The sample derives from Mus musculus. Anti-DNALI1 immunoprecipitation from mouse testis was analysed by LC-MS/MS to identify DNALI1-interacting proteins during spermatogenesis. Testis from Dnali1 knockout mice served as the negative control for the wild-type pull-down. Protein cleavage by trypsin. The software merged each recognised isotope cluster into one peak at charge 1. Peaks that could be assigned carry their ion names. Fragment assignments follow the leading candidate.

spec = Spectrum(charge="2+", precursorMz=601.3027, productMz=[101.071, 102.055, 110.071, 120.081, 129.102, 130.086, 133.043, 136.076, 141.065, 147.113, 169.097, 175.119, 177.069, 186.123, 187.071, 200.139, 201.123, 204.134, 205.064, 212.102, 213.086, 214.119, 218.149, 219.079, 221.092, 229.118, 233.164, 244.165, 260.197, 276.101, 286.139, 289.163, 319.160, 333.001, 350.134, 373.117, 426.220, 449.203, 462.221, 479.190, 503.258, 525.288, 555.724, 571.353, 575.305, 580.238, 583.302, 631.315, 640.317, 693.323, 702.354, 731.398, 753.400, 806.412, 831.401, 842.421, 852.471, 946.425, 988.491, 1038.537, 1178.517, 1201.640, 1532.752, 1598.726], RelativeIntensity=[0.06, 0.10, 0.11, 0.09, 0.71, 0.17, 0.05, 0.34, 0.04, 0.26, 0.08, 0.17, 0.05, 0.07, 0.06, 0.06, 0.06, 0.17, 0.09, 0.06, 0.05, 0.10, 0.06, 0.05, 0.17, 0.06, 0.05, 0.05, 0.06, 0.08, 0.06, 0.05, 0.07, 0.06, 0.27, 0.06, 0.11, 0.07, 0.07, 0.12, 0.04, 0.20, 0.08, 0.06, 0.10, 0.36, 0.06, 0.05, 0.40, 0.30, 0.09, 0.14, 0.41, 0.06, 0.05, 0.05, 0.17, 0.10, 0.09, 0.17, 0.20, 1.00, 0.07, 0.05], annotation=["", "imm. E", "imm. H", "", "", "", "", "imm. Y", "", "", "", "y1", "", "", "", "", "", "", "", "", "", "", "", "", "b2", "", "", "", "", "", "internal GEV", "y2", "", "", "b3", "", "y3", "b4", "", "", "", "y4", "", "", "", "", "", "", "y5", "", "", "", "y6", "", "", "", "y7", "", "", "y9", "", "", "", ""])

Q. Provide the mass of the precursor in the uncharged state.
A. The calculation (m/z − 1.00728) × 2 returns 1200.591 Da.

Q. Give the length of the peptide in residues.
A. 10 residues.

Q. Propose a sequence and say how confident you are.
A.
  YGEVIDVHNR | confident

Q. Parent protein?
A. Golgi associated RAB2 interactor family member 4 (Garin4, B7XG49), residues 62 to 71.

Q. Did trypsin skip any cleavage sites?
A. It has none.